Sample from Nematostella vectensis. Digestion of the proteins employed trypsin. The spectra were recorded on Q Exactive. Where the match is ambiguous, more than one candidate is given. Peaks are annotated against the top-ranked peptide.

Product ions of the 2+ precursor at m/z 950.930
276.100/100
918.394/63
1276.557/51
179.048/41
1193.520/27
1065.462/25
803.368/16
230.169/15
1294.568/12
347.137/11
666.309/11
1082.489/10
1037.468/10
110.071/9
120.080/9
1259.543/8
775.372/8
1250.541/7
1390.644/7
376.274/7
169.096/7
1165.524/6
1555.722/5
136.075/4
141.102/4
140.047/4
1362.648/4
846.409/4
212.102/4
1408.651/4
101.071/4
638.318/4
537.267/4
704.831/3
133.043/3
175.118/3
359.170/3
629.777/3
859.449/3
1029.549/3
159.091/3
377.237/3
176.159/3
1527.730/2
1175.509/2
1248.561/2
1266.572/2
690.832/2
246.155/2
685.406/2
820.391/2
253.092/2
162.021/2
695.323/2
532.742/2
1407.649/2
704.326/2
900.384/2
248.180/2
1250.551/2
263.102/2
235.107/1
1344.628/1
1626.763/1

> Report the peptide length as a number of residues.
13 residues.

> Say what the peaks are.
179.048 [y1] | 276.100 [y2] | 347.137 [y3] | 377.237 [b1] | 537.267 [b2] | 666.309 [b3] | 803.368 [b4] | 918.394 [b5] | 1065.462 [b6] | 1193.520 [b7] | 1294.568 [b8] | 1407.649 [b9] | 704.326 [b9++] | 900.384 [b5-H2O] | 1175.509 [b7-H2O] | 1276.557 [b8-H2O] | 695.323 [b9-H2O++] | 638.318 [a3] | 775.372 [a4] | 1037.468 [a6] | 1165.524 [a7] | 1266.572 [a8] | 141.102 [int. AP-CO] | 169.096 [int. AP] | 235.107 [int. DF-CO] | 253.092 [int. HD] | 263.102 [int. DF] | 101.071 [immonium Q] | 110.071 [immonium H] | 120.080 [immonium F] | 133.043 [immonium C(cam)] | 230.169 [cleaved tag]

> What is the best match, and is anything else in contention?
[+229.1629]-FC[+57.0215]EHDFQTLFAPC[+57.0215]
Confidence: almost certain, 99%
Alternatives: none

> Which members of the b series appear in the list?
b1, b2, b3, b4, b5, b6, b7, b8 and b9.

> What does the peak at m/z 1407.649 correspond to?
The signal at m/z 1407.649 is annotated b9: the first 9 residues (FCEHDFQTL), charge 1+.